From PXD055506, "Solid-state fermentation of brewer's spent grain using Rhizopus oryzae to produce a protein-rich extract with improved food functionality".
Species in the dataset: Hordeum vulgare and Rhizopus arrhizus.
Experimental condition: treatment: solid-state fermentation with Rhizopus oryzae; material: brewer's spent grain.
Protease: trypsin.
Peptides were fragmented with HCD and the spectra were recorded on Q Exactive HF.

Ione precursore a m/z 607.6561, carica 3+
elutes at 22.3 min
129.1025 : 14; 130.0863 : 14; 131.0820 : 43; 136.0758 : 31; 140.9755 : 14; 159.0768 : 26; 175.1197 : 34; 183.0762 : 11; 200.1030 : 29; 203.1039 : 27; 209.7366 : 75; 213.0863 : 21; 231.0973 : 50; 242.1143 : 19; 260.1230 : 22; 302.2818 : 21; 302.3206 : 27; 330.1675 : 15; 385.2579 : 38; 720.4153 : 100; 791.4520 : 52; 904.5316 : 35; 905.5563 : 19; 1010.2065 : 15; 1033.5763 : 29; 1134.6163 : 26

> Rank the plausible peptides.
SATEVAQTELAPTHPIR 99%

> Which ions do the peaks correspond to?
131.0820 -> a2, 159.0768 -> b2, 175.1197 -> y1, 200.1030 -> AQ internal, 203.1039 -> TE-CO internal, 213.0863 -> TE-H2O internal, 231.0973 -> TE internal, 242.1143 -> b3-H2O, 260.1230 -> b3, 330.1675 -> TEV internal, 385.2579 -> y3, 720.4153 -> y6, 791.4520 -> y7, 904.5316 -> y8, 1033.5763 -> y9, 1134.6163 -> y10